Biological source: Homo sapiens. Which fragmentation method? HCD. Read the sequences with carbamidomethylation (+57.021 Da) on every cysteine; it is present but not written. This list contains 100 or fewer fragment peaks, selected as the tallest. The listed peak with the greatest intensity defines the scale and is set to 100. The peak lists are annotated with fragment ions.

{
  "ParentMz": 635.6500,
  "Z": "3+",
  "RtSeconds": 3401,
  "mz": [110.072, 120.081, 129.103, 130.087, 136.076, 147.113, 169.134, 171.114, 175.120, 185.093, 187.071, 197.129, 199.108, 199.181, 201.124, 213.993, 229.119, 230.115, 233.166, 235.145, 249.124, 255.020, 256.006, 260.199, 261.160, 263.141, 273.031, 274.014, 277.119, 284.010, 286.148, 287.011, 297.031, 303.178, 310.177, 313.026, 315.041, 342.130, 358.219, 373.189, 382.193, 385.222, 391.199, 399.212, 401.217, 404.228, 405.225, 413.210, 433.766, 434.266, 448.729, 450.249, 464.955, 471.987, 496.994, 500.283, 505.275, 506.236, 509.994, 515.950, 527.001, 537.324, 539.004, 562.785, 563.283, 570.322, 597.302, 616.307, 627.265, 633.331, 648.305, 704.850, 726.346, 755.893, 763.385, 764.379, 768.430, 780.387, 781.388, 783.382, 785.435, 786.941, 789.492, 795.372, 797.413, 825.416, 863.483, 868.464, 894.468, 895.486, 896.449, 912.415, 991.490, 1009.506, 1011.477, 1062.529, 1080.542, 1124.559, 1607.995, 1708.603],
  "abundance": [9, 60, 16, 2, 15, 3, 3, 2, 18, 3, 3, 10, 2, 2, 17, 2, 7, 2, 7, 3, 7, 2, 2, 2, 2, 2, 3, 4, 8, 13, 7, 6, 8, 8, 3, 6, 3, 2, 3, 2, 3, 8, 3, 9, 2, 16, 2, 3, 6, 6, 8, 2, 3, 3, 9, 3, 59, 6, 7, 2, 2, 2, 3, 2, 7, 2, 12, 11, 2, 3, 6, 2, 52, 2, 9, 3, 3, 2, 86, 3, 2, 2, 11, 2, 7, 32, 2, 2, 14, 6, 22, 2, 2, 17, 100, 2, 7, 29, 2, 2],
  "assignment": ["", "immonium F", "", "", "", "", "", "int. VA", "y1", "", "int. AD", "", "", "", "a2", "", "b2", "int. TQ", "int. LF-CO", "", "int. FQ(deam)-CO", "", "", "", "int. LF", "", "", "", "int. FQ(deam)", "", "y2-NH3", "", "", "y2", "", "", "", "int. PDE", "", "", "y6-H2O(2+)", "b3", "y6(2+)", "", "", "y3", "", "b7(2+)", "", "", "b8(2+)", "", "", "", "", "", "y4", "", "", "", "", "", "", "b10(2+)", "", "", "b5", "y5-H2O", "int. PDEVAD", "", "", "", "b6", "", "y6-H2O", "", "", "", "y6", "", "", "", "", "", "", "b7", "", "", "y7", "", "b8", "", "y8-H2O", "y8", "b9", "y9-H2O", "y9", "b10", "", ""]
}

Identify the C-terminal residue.
R, that is, arginine.

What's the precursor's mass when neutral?
1903.928 Da, the result of (m/z minus 1.00728) times 3.

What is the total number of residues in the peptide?
Residues: 16.

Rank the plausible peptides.
DLRPDEVADLFQ(deam)TTQR (0.99)

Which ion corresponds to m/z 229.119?
m/z 229.119 is b2: the first 2 residues (DL), charge 1+.

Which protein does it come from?
Bis(5'-adenosyl)-triphosphatase (FHIT, P49789), residues 49 to 64.